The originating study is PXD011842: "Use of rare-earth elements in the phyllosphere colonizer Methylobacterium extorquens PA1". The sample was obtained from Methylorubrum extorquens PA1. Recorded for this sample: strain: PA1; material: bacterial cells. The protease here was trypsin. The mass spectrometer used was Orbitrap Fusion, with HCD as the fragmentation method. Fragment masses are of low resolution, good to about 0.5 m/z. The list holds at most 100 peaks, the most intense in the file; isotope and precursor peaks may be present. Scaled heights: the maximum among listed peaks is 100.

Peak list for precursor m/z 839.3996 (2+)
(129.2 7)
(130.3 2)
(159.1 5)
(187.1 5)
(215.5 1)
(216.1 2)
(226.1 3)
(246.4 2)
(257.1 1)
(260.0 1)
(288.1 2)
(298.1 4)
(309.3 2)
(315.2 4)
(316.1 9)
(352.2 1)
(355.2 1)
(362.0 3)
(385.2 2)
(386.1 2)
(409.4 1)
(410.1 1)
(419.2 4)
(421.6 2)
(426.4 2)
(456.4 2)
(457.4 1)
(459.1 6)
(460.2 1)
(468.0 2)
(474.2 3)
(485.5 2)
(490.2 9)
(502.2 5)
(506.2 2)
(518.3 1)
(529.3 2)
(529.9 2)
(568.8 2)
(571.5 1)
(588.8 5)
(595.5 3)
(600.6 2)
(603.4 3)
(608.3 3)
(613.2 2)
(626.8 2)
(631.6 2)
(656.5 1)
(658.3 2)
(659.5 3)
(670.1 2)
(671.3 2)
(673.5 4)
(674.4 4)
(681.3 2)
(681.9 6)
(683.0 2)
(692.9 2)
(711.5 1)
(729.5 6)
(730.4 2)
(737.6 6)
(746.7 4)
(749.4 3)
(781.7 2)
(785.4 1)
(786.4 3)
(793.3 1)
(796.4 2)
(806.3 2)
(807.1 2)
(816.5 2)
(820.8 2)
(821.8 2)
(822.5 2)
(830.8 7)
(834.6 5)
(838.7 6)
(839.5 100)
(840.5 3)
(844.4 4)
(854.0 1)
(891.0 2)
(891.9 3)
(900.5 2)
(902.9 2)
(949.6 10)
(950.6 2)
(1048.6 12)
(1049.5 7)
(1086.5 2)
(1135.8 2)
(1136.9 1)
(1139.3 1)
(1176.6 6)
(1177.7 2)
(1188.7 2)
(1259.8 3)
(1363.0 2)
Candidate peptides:
1. ADEWKVDC(cam)AIAGSQK (prob. 99%)
Modifications: carbamidomethylation on C8 | Molecular formula: C71H112N20O25S | Precursor error: +1.1 ppm | Bond coverage: 10 of 14 | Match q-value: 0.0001 | Stretches of unproven order: A1-D2, G12-K15
Peaks accounted for:
129.2	y1-H2O
187.1	b2
257.1	y2-H2O
288.1	a3
298.1	b3-H2O
316.1	b3
419.2	y4
474.2	a4
490.2	y5
502.2	b4
588.8	y11(2+)
603.4	y6
674.4	y7
681.9	y12(2+)
711.5	b6-H2O
729.5	b6
730.4	b6 isotope
746.7	y13(2+)
830.8	parent-H2O(2+)
834.6	y8
844.4	b7
949.6	y9
950.6	y9 isotope
1048.6	y10
1049.5	y10 isotope
1176.6	y11
1177.7	y11 isotope
1188.7	b10
1259.8	b11